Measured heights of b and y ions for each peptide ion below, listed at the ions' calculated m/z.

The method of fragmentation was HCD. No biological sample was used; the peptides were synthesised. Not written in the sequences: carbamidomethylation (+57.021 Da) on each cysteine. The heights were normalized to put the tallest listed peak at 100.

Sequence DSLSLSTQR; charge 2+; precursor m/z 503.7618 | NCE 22
175.119 3 y1
203.066 16 b2
303.178 4 y2
316.150 16 b3
346.190 2 y6^2
402.732 26 y7^2
403.182 19 b4
404.225 13 y3
446.248 2 y8^2
491.257 72 y4
516.266 4 b5
603.298 2 b6
604.341 45 y5
691.373 100 y6
804.457 13 y7

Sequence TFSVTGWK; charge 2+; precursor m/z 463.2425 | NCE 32
147.113 12 y1
249.123 18 b2
333.192 12 y2
336.155 2 b3
390.214 17 y3
491.261 32 y4
590.330 12 y5
677.362 100 y6
824.430 8 y7

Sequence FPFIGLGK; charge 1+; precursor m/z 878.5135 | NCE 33
204.134 30 y2
245.128 92 b2
317.218 25 y3
374.240 98 y4
392.197 100 b3
487.324 84 y5
505.281 25 b4
562.302 38 b5
634.392 21 y6
675.386 30 b6
731.445 45 y7
732.408 8 b7

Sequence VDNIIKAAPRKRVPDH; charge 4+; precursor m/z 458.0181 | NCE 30
156.077 12 y1
215.103 15 b2
329.146 9 b3
368.156 2 y3
382.888 3 y10^3
425.586 6 y11^3
442.230 1 b4
454.265 3 y7^2
463.281 19 y12^3
487.972 2 b13^3
500.976 9 y13^3
502.791 3 y8^2
538.310 5 y9^2
538.990 29 y14^3
558.665 4 b15^3
573.828 29 y10^2
577.332 100 y15^3
637.876 38 y11^2
694.418 45 y12^2
750.960 8 y13^2

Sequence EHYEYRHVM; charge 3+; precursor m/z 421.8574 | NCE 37
150.058 100 y1
249.127 18 y2
267.109 82 b2
353.179 8 y5^2
386.186 8 y3
430.172 24 b3
439.693 8 b6^2
508.223 5 b7^2
542.287 5 y4
559.215 8 b4
705.350 34 y5
834.393 29 y6
878.379 16 b6
997.456 18 y7

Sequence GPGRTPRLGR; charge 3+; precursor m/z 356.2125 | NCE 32
155.081 50 b2
175.119 50 y1
232.140 64 y2
299.693 64 y5^2
345.224 100 y3
350.217 71 y6^2
361.706 21 b7^2
368.204 14 b4
598.378 21 y5

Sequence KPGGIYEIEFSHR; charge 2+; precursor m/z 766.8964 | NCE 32
175.119 54 y1
226.155 39 b2
283.176 10 b3
340.198 9 b4
399.210 14 y3
453.282 16 b5
546.278 40 y4
654.323 12 y11^2
675.321 21 y5
702.849 98 y12^2
745.388 10 b7
788.405 41 y6
917.448 37 y7
1080.511 92 y8
1193.595 15 y9
1250.616 20 y10
1307.638 91 y11
1358.674 8 b12
1404.691 100 y12

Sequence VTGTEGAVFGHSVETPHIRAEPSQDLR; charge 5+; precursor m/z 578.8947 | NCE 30
175.119 13 y1
201.123 46 b2
258.145 2 b3
288.203 95 y2
441.237 3 y11^3
458.230 2 y8^2
473.588 8 y12^3
507.271 3 y13^3
592.823 7 y10^2
612.318 3 y16^3
658.005 22 y17^3
659.338 3 b19^3
661.352 9 y11^2
677.012 17 y18^3
709.879 22 y12^2
715.373 12 y6
726.035 41 y19^3
759.057 29 y20^3
760.402 24 y13^2
782.737 15 y21^3
801.744 100 y22^3
824.924 25 y14^2
844.758 40 y23^3
874.458 24 y15^2
878.440 14 y24^3
897.448 16 y25^3
917.974 45 y16^2
986.503 11 y17^2
1015.014 13 y18^2
1088.548 9 y19^2

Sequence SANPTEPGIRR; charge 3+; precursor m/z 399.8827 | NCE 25
159.076 12 b2
175.119 3 y1
273.119 2 b3
299.693 14 y5^2
364.214 2 y6^2
414.738 8 y7^2
463.264 100 y8^2
520.286 49 y9^2
555.804 2 y10^2
598.378 5 y5

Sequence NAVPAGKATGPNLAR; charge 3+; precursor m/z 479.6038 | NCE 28
175.119 2 y1
186.087 19 b2
285.156 25 b3
464.272 2 y9^2
492.783 9 y10^2
528.301 10 y11^2
570.336 3 y5
576.828 100 y12^2
626.362 11 y13^2
627.357 9 y6
728.405 12 y7
799.442 19 y8
927.537 1 y9
984.559 6 y10
1055.596 2 y11

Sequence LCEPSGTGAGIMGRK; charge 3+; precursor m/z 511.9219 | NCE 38
147.113 53 y1
274.122 56 b2
331.194 4 y6^2
360.235 39 y3
395.224 5 y8^2
403.165 5 b3
445.747 5 y9^2
474.258 23 y10^2
491.276 96 y4
517.774 15 y11^2
566.301 55 y12^2
587.249 4 b5
604.360 22 y5
661.381 100 y6
732.419 28 y7
789.440 96 y8
890.488 22 y9
947.509 48 y10
1034.541 70 y11
1131.594 28 y12

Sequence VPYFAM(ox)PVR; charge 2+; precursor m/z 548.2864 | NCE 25
175.119 2 y1
197.128 9 b2
360.192 4 b3
371.240 4 y3
450.226 6 y7^2
498.752 100 y8^2
507.260 2 b4
518.276 3 y4
589.313 12 y5
725.333 1 b6
736.381 18 y6
899.444 21 y7
996.497 5 y8